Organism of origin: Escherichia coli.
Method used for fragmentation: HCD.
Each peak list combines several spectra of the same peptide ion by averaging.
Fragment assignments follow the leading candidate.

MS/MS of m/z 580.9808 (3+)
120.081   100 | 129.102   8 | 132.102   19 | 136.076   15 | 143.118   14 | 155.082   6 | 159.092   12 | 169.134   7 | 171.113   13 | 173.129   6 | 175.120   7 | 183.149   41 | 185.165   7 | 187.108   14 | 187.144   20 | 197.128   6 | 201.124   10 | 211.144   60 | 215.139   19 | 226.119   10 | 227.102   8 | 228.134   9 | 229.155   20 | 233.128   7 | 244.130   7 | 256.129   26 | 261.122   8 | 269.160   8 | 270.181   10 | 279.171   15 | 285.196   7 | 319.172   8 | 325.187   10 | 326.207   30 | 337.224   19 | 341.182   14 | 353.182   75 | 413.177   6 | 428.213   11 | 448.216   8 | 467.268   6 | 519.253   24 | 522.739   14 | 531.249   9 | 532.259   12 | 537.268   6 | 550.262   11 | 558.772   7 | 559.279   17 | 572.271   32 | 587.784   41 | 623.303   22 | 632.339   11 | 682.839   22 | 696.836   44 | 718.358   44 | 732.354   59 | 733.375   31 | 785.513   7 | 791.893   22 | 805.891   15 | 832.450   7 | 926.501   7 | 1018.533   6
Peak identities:
y1 175.120
y3 319.172
y4 448.216
y5 519.253
y6 632.339
y8 832.450
y9 1018.533
b2 171.113
b3 270.181
a2 143.118
immonium W 159.092
First choice: GLVINPEWVTLAESGR - very likely, 90%
Modifications: none
Chemical formula: C78H125N21O24
Monoisotopic mass: 1739.9206 Da
Explained intensity: 10%
Order not shown by the fragments: G1-L2, I4-E7, V9-T10, S14-G15